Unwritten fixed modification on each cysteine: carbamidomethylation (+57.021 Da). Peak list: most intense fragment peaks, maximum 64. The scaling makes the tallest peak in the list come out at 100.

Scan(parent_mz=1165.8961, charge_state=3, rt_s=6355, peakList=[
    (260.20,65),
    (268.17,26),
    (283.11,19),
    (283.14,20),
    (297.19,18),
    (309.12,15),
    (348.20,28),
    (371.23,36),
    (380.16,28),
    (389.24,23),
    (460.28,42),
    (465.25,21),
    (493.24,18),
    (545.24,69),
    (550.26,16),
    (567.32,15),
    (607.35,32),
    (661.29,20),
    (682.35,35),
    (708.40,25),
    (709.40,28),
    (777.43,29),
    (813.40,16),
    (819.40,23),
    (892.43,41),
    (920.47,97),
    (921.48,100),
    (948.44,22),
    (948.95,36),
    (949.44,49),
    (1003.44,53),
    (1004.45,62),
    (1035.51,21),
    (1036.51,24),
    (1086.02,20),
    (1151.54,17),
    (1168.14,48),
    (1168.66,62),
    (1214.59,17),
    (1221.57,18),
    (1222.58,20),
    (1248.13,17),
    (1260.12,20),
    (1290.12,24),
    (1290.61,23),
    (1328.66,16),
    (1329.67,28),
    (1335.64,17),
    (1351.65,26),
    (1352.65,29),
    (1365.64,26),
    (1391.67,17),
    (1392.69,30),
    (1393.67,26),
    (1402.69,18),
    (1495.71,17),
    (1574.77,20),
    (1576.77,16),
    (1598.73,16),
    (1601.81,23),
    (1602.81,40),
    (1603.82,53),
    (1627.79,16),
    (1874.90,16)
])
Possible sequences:
1) ANGGPLGEGLDPLHPGGAFDPLGLADDPDTFAELK + a sodium ion in place of a proton (+21.982 Da) (site open) 0.40
Fragment assignments:
m/z 260.20: y2+
m/z 268.17: internal GPL
m/z 283.11: b4-NH3+
m/z 283.14: internal PGGA
m/z 348.20: internal PLH
m/z 371.23: y3-H2O+
m/z 380.16: b5-NH3+
m/z 389.24: y3+
m/z 460.28: y4+
m/z 493.24: b6-NH3+
m/z 545.24: internal PGGAFD
m/z 550.26: b7-NH3+
m/z 567.32: internal PLGLAD
m/z 607.35: y5+
m/z 708.40: y6+
m/z 920.47: y8+
m/z 921.48: y8+ isotope
m/z 1003.44: b11+
m/z 1004.45: b11+ isotope
m/z 1035.51: y9+
m/z 1036.51: y9+ isotope
m/z 1221.57: y11+
m/z 1222.58: b26-NH3++
m/z 1352.65: y26-NH3++
m/z 1391.67: y13+
m/z 1601.81: y15+
m/z 1602.81: y15+ isotope
m/z 1603.82: y15+ 2nd isotope

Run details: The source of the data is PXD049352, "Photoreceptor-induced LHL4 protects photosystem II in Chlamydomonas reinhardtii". Sample: Chlamydomonas reinhardtii. Protease for the digest: trypsin. Measured on Orbitrap Exploris 480.